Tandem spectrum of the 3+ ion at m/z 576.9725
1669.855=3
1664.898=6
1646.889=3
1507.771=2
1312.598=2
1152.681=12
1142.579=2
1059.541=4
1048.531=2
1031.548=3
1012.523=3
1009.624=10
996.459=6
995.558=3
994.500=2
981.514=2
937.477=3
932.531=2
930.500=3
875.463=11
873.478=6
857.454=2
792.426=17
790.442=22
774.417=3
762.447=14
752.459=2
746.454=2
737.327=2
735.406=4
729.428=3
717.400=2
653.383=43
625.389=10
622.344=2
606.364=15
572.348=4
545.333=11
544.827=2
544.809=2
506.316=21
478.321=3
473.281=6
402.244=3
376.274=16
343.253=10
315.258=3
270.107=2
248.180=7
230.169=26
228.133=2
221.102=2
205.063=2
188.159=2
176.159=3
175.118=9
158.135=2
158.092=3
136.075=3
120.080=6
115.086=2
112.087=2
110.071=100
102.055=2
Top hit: [+229.1629]-LYFHM[+15.9949]GETEK[+229.1629], probability 0.99
Chemical formula: C73[13C]8H123N15[15N]2O22S | Error: -0.1 ppm | Explained intensity: 73% | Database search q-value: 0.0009 | Peptide ends: one end was not made by the enzyme | Order taken from the database: T8-E9
Peak annotations: Imm-E = 102.06, Imm-H = 110.07, Imm-F = 120.08, Imm-Y = 136.08, internal-M[+15.9949]G = 205.06, cleaved tag = 230.17, a1 = 315.26, b1 = 343.25, y1 = 376.27, a2 = 478.32, b2 = 506.32, y3 = 606.36, a3 = 625.39, b3 = 653.38, y4-H2O = 717.40, y4 = 735.41, a4 = 762.45, y5-H2O = 774.42, b4 = 790.44, y5 = 792.43, b5-CH4SO = 873.48, y6-CH4SO = 875.46, b6-CH4SO = 930.50, b5 = 937.48, b6 = 994.50, y7-CH4SO = 1012.52, b7-CH4SO = 1059.54

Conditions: Species sampled: Nematostella vectensis. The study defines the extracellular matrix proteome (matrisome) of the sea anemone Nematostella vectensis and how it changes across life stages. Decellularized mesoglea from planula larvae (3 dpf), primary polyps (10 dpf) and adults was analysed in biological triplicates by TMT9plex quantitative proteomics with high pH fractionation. Sample details: material: decellularized mesoglea (extracellular matrix). Digest: trypsin. Instrument = Q Exactive.